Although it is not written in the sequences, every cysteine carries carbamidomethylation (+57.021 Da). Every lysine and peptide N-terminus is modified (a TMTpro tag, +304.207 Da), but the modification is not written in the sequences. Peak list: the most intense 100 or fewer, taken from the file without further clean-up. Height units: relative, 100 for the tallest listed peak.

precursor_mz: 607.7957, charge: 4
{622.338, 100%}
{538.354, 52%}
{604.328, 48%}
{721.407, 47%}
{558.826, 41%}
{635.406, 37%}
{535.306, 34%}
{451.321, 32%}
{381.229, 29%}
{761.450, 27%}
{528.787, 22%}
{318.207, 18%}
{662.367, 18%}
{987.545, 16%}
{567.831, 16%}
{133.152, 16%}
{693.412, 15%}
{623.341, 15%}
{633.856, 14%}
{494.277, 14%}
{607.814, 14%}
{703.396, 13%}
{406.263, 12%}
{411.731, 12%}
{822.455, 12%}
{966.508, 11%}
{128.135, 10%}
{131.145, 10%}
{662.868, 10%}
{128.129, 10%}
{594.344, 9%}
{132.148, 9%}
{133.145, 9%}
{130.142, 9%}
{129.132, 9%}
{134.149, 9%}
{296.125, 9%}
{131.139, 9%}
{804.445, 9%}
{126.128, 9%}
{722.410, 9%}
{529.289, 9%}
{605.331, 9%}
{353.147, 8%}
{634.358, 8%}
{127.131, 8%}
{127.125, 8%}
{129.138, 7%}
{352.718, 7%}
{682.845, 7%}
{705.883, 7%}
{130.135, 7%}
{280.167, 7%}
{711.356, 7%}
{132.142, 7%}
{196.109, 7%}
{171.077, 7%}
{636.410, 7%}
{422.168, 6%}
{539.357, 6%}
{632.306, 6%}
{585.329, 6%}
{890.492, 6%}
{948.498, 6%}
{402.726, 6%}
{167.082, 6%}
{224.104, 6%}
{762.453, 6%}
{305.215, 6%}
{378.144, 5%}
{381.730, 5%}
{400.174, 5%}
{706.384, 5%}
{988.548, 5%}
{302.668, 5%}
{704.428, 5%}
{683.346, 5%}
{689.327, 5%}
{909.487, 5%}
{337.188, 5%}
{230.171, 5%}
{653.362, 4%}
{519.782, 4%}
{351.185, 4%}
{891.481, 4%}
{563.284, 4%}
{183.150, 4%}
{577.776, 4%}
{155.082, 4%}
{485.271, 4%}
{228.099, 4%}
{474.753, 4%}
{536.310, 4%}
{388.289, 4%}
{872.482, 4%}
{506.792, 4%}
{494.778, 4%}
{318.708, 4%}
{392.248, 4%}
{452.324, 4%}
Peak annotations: 451.321 (y1 +K); 538.354 (y2 +S); 635.406 (y3 +P); 318.207 (y3^2); 406.263 (b1 +T); 535.306 (b2 +E); 622.338 (b3 +S); 721.407 (b4 +V); 822.455 (b5 +T); 909.487 (b6 +S); 966.508 (b7 +G); 704.428 (y4-H3PO4); 352.718 (y4-H3PO4^2); 761.450 (y5-H3PO4); 381.229 (y5-H3PO4^2); 890.492 (y6-H3PO4); 987.545 (y7-H3PO4); 494.277 (y7-H3PO4^2); 577.776 (y8-H3PO4^2); 682.845 (y10-H3PO4^2); 711.356 (y11-H3PO4^2); 604.328 (b3-H2O); 703.396 (b4-H2O); 804.445 (b5-H2O); 891.481 (b6-H2O); 948.498 (b7-H2O); 594.344 (a3); 693.412 (a4); 155.082 (int GP); 378.144 (int PLS[Phospho]); 305.215 (tag ion); 126.128 (reporter ion); 127.125 (reporter ion); 127.131 (reporter ion); 128.129 (reporter ion); 128.135 (reporter ion); 129.132 (reporter ion); 129.138 (reporter ion); 130.135 (reporter ion); 130.142 (reporter ion); 131.139 (reporter ion); 131.145 (reporter ion); 132.142 (reporter ion); 132.148 (reporter ion); 133.145 (reporter ion); 133.152 (reporter ion); 134.149 (reporter ion); 318.708 (y3^2+i); 381.730 (y5-H3PO4^2+i); 452.324 (y1+i); 494.778 (y7-H3PO4^2+i); 536.310 (b2+i); 539.357 (y2+i); 605.331 (b3-H2O+i); 623.341 (b3+i); 636.410 (y3+i); 683.346 (y10-H3PO4^2+i); 722.410 (b4+i); 762.453 (y5-H3PO4+i); 988.548 (y7-H3PO4+i)
Ranking:
#1 TESVTSGPLS[Phospho]PEGS[Phospho]PSK (confidence 99%)
PTMs: phosphorylation on S10 and phosphorylation on S14 | Formula: C85[13C]14H166N20[15N]4O41P2 | Monoisotopic mass: 2427.1469 Da | Precursor mass error: +2.8 ppm | Species: Mus musculus | Observed mass: 2427.154 Da | Residues the ladder does not order: P8-S14

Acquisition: Sample source (organism): Mus musculus. Recorded for this sample: strain: C57BL/6J; material: substantia nigra; extract: phosphopeptide enrichment (Fe-NTA); method: TMTpro multiplex, Orbitrap LC-MS/MS; mixed conditions: alpha-synuclein monomer or preformed fibril injection, normoxia (21% oxygen) or hypoxia (11% oxygen). The digest was prepared with trypsin. Fragmentation type: HCD.